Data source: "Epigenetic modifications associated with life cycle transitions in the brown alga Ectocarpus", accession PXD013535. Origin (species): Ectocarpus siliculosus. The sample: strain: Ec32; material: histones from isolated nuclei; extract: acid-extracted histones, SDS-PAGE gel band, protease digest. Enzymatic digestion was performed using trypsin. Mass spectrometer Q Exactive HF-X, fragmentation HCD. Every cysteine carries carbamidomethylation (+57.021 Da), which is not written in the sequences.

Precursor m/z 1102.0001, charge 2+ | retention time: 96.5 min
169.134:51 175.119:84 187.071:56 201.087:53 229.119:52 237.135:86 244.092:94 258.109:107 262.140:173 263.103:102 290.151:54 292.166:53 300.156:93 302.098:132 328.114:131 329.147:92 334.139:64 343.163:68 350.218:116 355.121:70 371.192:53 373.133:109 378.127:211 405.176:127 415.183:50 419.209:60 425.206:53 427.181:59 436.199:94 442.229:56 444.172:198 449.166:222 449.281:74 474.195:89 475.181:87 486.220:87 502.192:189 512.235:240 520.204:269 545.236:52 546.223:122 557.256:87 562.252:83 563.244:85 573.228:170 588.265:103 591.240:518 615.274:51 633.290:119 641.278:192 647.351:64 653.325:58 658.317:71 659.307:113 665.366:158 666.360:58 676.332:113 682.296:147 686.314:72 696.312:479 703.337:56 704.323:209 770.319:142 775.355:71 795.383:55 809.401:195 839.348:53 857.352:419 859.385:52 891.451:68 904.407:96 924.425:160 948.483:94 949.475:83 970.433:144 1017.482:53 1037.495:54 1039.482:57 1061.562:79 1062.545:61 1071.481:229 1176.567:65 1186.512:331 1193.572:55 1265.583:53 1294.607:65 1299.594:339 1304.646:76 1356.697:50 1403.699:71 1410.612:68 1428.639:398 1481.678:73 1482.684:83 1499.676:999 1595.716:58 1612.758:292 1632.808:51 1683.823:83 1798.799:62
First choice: AAFDDAIAELDTLSEESYKD
How sure: 0.99
Modifications: none
Molecular formula: C95H143N21O39
Monoisotopic mass: 2201.9852 Da
Mass error: +0.2 ppm
Backbone bonds with an ion: 16 of 19
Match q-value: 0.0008
Specificity: one end was not made by the enzyme
Stretches of unproven order: A1-F3, K19-D20
Fragment annotation: 1499.68 y13 | 591.24 b6 | 857.35 y7 | 1428.64 y12 | 1299.59 y11 | 1186.51 y10 | 1612.76 y14 | 520.20 b5 | 512.24 y4 | 1071.48 y9 | 449.17 AFDD internal | 378.13 FDD internal | 704.32 b7 | 641.28 y5 | 502.19 b5-H2O | 262.14 y2 | 573.23 b6-H2O | 970.43 y8 | 770.32 y6 | 302.10 DDA internal | 405.18 b4 | 676.33 a7 | 263.10 FD internal | 904.41 b9 | 300.16 DAI internal | 563.24 a6 | 686.31 b7-H2O | 775.36 b8 | 334.14 AFD internal | 187.07 DA internal | 290.15 b3 | 1017.48 b10 | 839.35 y7-H2O | 292.17 YK internal | 201.09 AE internal | 425.21 y3 | 371.19 DAIA internal | 229.12 LD internal | 415.18 DDAI internal